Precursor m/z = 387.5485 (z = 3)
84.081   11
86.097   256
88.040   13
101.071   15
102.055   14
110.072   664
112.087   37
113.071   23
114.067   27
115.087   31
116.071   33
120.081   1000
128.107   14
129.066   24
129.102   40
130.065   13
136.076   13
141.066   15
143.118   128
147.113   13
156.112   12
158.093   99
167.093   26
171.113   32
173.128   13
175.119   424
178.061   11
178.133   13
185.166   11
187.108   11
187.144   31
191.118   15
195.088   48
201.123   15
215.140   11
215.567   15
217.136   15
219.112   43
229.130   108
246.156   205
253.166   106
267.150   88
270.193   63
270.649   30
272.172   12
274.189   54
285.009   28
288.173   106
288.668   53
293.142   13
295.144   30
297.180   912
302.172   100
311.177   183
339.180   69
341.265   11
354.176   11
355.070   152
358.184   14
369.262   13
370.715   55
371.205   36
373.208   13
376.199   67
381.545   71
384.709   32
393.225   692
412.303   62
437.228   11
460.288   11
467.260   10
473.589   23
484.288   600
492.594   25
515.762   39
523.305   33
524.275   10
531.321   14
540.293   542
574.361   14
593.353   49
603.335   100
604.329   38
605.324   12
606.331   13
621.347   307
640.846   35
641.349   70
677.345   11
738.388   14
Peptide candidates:
1. LRVDHFFAR (prob. 0.99)
Modifications: none
Molecular formula: C54H81N17O12
Error: -1.2 ppm
Protein's organism: Frankia alni
Measured neutral mass: 1159.624 Da
What each peak is:
86.097	immonium L/I
88.040	immonium D
110.072	immonium H
112.087	immonium R-NH3
120.081	immonium F
158.093	y1-NH3
175.119	y1
191.118	int FA-CO
219.112	int FA
229.130	y2-NH3
246.156	y2
253.166	b2-NH3
267.150	int FF-CO
270.193	b2
270.649	y4++
295.144	int FF
302.172	b5-H2O++
311.177	b5++
339.180	y5++
341.265	a3
369.262	b3
371.205	int RVD
376.199	y3-NH3
381.545	precursor-H2O+++
384.709	b6++
393.225	y3
467.260	b4-NH3
484.288	b4
515.762	y8-NH3++
524.275	y8++
540.293	y4
593.353	a5
603.335	b5-H2O
621.347	b5

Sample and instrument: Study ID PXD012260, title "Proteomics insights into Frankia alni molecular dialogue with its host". Sample origin: Frankia alni ACN14a. Experimental condition: strain: ACN14a. Proteolytic enzyme: trypsin. Spectra were acquired on Q Exactive.